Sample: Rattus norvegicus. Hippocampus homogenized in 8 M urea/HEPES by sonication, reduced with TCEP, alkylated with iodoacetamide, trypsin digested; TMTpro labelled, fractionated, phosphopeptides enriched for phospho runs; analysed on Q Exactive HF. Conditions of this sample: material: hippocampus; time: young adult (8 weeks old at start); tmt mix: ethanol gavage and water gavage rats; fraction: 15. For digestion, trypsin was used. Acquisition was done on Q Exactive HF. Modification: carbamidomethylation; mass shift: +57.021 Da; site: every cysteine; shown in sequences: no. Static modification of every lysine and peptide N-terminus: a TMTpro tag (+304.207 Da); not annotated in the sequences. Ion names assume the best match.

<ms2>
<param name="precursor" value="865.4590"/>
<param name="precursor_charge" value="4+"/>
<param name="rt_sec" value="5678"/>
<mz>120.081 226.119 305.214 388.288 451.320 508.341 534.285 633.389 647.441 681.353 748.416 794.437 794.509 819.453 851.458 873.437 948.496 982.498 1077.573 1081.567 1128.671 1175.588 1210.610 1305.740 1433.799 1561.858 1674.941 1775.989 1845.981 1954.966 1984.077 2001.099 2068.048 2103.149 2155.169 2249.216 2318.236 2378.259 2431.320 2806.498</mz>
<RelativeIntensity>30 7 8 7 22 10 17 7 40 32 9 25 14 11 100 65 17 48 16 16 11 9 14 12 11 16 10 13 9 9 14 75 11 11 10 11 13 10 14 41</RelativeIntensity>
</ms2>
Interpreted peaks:
ion	m/z
y7	873.437
y8	1305.740
y9	1433.799
y10	1561.858
y11	1674.941
y12	1775.989
y14	2001.099
y16	2249.216
y17	2378.259
b2	534.285
b3	681.353
b4	794.437
b5	851.458
b6	982.498
b7	1081.567
b8	1210.610
y14-NH3	1984.077
internal-PQ	226.119
immonium F	120.081
intact tag	305.214
Likeliest peptide: NDFLGMVEFTPQTLQQKPPNGWFR
Confidence in the match: 99%
Precursor mass error: -1.0 ppm
Cleavages seen: 14 of 23
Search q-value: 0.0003
From protein: RAS protein activator like 1 (Rasal1, D3ZHY9)
Location: 209-232
Neutral mass: 3457.807 Da